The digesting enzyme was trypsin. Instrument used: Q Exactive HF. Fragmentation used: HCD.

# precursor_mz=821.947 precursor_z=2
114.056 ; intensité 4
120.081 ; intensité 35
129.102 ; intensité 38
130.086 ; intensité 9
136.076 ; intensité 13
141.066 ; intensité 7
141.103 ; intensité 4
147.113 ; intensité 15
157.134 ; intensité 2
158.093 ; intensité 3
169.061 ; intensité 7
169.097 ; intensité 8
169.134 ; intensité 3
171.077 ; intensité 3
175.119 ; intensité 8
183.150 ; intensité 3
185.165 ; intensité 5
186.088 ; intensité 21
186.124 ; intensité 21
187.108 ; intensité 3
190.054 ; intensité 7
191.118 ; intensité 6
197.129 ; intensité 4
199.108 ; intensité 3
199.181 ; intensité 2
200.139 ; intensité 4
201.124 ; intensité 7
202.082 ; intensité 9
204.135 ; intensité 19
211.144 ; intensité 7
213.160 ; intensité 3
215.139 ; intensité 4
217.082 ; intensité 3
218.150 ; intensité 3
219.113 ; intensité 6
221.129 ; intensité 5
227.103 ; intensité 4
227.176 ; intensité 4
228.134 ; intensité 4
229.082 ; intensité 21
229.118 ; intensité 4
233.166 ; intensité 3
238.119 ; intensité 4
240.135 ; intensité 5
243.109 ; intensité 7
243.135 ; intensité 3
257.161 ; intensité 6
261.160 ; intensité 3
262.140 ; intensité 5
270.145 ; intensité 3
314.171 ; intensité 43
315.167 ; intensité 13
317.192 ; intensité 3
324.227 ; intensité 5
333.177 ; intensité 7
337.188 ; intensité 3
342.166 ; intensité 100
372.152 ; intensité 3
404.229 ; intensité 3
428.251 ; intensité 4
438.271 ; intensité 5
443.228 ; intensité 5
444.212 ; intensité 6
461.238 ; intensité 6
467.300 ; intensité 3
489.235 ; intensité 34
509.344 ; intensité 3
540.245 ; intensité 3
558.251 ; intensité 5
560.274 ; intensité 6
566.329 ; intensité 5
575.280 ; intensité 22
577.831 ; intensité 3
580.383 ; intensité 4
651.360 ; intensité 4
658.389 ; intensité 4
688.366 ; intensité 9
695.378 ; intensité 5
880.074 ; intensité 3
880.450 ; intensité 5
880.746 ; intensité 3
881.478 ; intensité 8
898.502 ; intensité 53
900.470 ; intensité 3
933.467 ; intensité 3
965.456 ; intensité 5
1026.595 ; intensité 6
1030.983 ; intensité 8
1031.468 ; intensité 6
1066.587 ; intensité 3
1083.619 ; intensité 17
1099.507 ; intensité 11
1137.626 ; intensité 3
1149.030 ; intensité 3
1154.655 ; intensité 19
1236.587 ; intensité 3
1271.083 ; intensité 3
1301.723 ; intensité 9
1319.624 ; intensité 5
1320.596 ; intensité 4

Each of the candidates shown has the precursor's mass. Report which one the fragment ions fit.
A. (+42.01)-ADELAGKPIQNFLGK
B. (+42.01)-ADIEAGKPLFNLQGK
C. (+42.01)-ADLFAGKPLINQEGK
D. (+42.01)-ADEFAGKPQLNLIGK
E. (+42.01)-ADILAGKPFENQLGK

C; (+42.01)-ADLFAGKPLINQEGK. Per candidate, the matched b and y ions number 4 for A, 7 for B, 18 for C, 4 for D and 8 for E.

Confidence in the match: almost certain
Fragment assignments: {"y1": 147.113, "y2": 204.135, "y3": 333.177, "y4": 461.238, "y5": 575.280, "y6": 688.366, "y8": 898.502, "y9": 1026.595, "y10": 1083.619, "y11": 1154.655, "y11++": 577.831, "y12": 1301.723, "y12++": 651.360, "b1": 114.056, "b2": 229.082, "b3": 342.166, "b4": 489.235, "b5": 560.274, "y1-H2O": 129.102, "y1-NH3": 130.086, "y2-H2O": 186.124, "y2-NH3": 187.108, "y3-H2O": 315.167, "y4-H2O": 443.228, "y4-NH3": 444.212, "y5-NH3": 558.251, "y8-NH3": 881.478, "y10-NH3": 1066.587, "y11-NH3": 1137.626, "a3": 314.171, "internal PL-CO": 183.150, "internal FA-CO": 191.118, "internal LI-CO": 199.181, "internal IN-CO": 200.139, "internal DL-CO": 201.124, "internal PL": 211.144, "internal FA": 219.113, "internal LI": 227.176, "internal IN": 228.134, "internal DL": 229.118, "internal LF-CO": 233.166, "internal NQ": 243.109, "internal AGK": 257.161, "internal LF": 261.160, "internal PLI": 324.227, "internal NQE": 372.152, "internal FAGK": 404.229, "internal PLIN": 438.271, "internal PLINQ": 566.329, "internal PLINQE": 695.378, "F immonium": 120.081}